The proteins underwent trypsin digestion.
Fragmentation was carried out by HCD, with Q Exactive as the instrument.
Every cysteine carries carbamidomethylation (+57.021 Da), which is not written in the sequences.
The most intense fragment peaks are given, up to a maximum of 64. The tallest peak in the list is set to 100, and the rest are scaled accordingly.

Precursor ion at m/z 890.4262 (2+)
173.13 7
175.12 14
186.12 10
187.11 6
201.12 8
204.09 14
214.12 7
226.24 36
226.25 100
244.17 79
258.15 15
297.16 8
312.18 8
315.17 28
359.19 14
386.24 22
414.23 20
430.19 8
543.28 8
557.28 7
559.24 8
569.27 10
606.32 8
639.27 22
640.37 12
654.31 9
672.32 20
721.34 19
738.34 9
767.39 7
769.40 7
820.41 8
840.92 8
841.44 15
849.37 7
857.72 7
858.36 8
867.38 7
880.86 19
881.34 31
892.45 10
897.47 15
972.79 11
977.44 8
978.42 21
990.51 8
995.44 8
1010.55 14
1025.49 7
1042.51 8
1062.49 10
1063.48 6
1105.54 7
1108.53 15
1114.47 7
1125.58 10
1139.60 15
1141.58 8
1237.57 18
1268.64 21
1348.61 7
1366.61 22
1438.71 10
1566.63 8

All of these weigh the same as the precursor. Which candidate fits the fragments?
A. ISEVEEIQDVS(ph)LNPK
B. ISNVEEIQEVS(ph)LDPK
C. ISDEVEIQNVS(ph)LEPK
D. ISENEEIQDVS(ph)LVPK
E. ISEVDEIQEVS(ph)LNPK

The answer is B, ISNVEEIQEVS(ph)LDPK. For the b and y ions, the match counts are 2 for A, 16 for B, 2 for C, 2 for D and 2 for E.

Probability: 99%
Interpreted peaks: y2 244.17, b3 315.17, y5 639.27, y11 1366.61, a4 386.24, y11-H3PO4 1268.64, y8-NH3 978.42, b4 414.23, b6 672.32, y10 1237.57, y8-H3PO4 897.47, y10-H3PO4 1139.60, parent-H3PO4++ 841.44, y9 1108.53, y3 359.19, y9-H3PO4 1010.55, y6-H3PO4 640.37, internal NV-CO 186.12, b13-H3PO4 1438.71, b6-H2O 654.31, y6 738.34, b3-H2O 297.16, b10 1141.58, y8-H2O 977.44, internal SNVE 430.19, y8 995.44, b9 1042.51, b2 201.12, b5 543.28, y11-H2O 1348.61, b7-H2O 767.39, b9-NH3 1025.49, y7 867.38, internal NV 214.12, a2 173.13, y7-H2O 849.37, y7-H3PO4 769.40